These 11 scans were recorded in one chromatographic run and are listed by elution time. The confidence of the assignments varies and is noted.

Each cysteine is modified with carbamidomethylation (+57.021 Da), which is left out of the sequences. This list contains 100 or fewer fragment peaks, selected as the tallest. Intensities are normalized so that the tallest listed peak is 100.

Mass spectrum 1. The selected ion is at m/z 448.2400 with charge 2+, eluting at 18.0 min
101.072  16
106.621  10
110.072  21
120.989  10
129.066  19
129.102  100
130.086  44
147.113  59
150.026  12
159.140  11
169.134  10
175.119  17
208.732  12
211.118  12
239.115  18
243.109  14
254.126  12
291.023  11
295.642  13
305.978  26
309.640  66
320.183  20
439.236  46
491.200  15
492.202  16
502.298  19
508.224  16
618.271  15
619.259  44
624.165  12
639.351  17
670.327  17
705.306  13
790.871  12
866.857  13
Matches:
1. QQHNQLK [strong]
Explained peaks: 101.07 = a(1), 110.07 = imm H, 129.10 = y(1)-H2O, 130.09 = y(1)-NH3, 147.11 = y(1), 239.12 = b(2)-H2O, 243.11 = int NQ, 309.64 = b(5)-H2O²⁺, 320.18 = y(5)²⁺, 439.24 = p-H2O²⁺, 491.20 = b(4)-NH3, 502.30 = y(4), 508.22 = b(4), 618.27 = b(5)-H2O, 619.26 = b(5)-NH3, 639.35 = y(5)

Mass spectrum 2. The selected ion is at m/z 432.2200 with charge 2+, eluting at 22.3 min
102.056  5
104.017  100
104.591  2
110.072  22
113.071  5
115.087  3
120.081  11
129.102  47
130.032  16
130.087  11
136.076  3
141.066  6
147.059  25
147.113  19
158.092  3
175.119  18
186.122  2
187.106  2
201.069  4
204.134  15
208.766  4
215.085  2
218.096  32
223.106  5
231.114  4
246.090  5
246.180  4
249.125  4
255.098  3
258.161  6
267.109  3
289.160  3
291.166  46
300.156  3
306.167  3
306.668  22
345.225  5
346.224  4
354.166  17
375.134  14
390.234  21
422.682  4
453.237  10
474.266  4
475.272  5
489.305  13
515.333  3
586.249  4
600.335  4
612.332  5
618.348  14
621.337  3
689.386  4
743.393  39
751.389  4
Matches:
1. NMEQTIK [very weak]
Explained peaks: 102.06 = imm E, 129.10 = y(1)-H2O, 130.09 = y(1)-NH3, 147.11 = y(1), 218.10 = a(2), 246.09 = b(2), 375.13 = b(3), 489.31 = y(4), 600.34 = y(5)-H2O, 618.35 = y(5)

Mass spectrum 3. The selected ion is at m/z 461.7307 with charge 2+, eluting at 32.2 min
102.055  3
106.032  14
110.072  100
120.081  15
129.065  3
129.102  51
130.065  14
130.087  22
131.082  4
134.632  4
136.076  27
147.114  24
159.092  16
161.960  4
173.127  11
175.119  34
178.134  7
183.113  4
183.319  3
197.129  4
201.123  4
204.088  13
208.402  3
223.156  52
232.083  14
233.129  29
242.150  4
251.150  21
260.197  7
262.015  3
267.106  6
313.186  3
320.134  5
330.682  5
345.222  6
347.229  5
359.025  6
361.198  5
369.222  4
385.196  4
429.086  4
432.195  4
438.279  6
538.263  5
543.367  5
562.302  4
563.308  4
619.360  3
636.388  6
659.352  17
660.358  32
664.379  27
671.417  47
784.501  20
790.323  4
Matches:
1. DFPESSLK [strong]
Explained peaks: 102.06 = imm E, 120.08 = imm F, 129.10 = y(1)-H2O, 130.09 = y(1)-NH3, 147.11 = y(1), 260.20 = y(2), 330.68 = y(6)²⁺, 347.23 = y(3), 563.31 = y(5), 660.36 = y(6)

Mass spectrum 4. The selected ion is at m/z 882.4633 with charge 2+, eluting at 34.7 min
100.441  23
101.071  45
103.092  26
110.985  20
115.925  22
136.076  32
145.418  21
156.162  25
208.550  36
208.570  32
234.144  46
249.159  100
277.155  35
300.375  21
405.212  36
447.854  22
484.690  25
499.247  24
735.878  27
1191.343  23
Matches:
1. YLQLQQEKEQELSK [weak]
Explained peaks: 101.07 = imm Q, 136.08 = imm Y, 234.14 = y(2), 249.16 = a(2), 277.16 = b(2), 405.21 = b(3), 499.25 = int LQQE, 735.88 = y(12)-NH3²⁺

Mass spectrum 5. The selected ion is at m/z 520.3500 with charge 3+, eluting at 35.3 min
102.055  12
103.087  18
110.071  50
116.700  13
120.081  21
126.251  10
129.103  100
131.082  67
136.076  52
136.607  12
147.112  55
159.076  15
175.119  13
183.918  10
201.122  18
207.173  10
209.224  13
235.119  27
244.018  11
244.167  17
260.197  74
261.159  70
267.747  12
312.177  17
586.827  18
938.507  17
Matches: no reliable match

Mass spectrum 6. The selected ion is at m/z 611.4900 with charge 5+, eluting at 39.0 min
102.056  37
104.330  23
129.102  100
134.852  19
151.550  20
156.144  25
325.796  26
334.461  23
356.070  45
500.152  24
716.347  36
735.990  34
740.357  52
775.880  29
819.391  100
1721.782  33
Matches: no peptide assigned

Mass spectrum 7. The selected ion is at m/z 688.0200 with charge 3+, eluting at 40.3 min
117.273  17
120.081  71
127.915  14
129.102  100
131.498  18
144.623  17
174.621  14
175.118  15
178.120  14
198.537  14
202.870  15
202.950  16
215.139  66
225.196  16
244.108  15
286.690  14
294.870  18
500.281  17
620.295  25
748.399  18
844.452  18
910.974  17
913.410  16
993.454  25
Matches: no reliable match

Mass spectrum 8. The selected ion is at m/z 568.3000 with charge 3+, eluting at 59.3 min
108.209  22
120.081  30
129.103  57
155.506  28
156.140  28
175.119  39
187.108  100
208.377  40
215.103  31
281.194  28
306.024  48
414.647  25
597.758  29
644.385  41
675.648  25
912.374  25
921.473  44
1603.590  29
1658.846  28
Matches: none found

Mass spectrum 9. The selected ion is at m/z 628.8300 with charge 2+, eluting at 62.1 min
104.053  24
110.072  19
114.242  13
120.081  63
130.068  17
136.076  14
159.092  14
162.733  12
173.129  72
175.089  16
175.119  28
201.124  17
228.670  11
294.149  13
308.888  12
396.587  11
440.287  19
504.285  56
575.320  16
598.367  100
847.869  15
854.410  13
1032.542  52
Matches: unassigned

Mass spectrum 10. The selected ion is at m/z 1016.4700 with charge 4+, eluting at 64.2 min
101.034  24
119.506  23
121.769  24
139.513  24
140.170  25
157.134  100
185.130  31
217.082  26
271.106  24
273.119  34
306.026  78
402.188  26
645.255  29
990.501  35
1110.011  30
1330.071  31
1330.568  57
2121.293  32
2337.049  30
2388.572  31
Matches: no confident match

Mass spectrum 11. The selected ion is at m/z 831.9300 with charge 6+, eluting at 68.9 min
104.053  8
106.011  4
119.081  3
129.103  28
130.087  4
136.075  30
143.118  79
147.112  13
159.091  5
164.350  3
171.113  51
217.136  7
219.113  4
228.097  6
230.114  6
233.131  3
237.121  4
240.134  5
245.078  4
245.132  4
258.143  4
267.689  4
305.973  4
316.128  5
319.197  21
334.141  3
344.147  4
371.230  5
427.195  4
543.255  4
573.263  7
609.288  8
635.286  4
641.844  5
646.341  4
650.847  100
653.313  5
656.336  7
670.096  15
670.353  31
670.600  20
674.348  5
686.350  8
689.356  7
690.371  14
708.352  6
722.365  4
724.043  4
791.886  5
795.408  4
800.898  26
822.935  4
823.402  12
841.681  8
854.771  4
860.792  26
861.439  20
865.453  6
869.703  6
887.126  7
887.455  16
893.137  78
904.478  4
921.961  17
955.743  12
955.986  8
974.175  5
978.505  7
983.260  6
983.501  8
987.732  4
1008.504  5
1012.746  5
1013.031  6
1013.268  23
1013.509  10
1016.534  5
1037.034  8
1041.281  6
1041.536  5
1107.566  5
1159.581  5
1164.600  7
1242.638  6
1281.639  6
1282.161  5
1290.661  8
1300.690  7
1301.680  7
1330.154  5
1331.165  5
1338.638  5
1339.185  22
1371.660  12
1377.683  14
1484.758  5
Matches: no peptide assigned

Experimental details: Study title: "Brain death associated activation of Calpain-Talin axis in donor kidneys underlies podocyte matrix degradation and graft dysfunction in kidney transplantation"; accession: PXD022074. The sample analysed here came from Homo sapiens. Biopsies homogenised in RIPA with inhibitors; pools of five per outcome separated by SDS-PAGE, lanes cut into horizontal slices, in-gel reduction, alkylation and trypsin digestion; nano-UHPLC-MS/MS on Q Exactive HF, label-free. Sample conditions: run type: fraction series; material: kidney cortex biopsy, pooled; fraction: gel slice 07. Enzyme: trypsin. These spectra were measured on Q Exactive HF.